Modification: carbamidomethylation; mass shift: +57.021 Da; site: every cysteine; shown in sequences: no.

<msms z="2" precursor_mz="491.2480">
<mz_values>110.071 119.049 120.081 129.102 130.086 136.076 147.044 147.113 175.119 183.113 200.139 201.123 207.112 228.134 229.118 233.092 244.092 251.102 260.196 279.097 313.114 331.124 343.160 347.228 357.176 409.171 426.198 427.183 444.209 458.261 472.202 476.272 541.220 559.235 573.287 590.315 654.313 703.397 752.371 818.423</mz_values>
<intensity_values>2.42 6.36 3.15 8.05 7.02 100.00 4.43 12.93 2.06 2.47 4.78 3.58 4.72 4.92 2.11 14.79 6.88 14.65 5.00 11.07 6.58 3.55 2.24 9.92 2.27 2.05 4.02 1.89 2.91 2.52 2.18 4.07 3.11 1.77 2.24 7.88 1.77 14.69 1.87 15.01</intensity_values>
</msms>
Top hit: YDLNESIK
Confidence in the match: 99%
Not ruled out: -
Calculated mass: 980.4815 Da; Bond coverage: 7 of 7; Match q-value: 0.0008; Order taken from the database: none
Fragment annotation: 147.113 -> y1 | 260.196 -> y2 | 347.228 -> y3 | 476.272 -> y4 | 590.315 -> y5 | 703.397 -> y6 | 818.423 -> y7 | 279.097 -> b2 | 129.102 -> y1-H2O | 130.086 -> y1-NH3 | 458.261 -> y4-H2O | 573.287 -> y5-NH3 | 251.102 -> a2 | 183.113 -> internal-SI-H2O | 200.139 -> internal-LN-CO | 201.123 -> internal-SI | 228.134 -> internal-LN | 229.118 -> internal-DL | 244.092 -> internal-NE | 313.114 -> internal-NES-H2O | 331.124 -> internal-NES | 343.160 -> internal-DLN | 357.176 -> internal-LNE | 444.209 -> internal-LNES | 472.202 -> internal-DLNE | 136.076 -> immonium Y

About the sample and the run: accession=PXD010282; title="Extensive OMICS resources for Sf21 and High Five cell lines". Organisms in this study: Spodoptera frugiperda and Trichoplusia ni. Sample details: strain: Sf21; material: cells; extract: tryptic peptides, high pH reversed-phase prefractionated; method: MaxQuant Andromeda peak list, HCD FTMS. The proteins underwent trypsin digestion. Peaks come from MaxQuant's processed lists, in which most multiply charged fragments are given as 1+.